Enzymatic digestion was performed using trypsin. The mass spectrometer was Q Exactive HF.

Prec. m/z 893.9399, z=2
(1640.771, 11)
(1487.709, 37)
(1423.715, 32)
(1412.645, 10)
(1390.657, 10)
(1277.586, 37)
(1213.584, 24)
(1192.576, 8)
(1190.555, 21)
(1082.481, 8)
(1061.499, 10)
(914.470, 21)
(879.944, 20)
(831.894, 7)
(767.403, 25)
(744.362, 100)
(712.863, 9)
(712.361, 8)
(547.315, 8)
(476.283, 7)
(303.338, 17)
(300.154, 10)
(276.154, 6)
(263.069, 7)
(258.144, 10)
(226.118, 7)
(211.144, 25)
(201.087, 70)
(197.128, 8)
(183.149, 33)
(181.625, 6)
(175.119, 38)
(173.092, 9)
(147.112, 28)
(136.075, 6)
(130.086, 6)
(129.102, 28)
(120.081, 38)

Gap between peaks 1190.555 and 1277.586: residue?
A gap of 87.031 fits serine (S), residue mass 87.032.

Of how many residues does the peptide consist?
Peptide length = 16 residues.

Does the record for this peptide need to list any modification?
Yes, list oxidation on M8.

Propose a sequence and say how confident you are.
#1 AEVPLSEM[Oxidation]FGYATSLR (confidence 99%)

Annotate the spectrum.
y13^2 = 744.362 | b2 = 201.087 | y1 = 175.119 | immonium F = 120.081 | y11 = 1277.586 | y13 = 1487.709 | internal PL-CO = 183.149 | y13-CH4SO = 1423.715 | y7 = 767.403 | internal PL = 211.144 | y11-CH4SO = 1213.584 | y8 = 914.470 | y10 = 1190.555 | b13 = 1412.645 | b3 = 300.154 | y12 = 1390.657 | y9 = 1061.499 | y13-CH4SO^2 M+1 = 712.863 | a2 = 173.092 | y5 = 547.315 | internal VP = 197.128 | y13-CH4SO^2 = 712.361 | y4 = 476.283 | immonium Y = 136.075

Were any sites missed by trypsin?
Missed cleavages: none.

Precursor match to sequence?
The error is +2.5 ppm, given a calculated m/z of 893.9376.

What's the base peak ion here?
Peak at m/z 744.362, assigned y13^2: the last 13 residues (PLSEMFGYATSLR), charge 2+.

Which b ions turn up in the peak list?
b2, b3 and b13.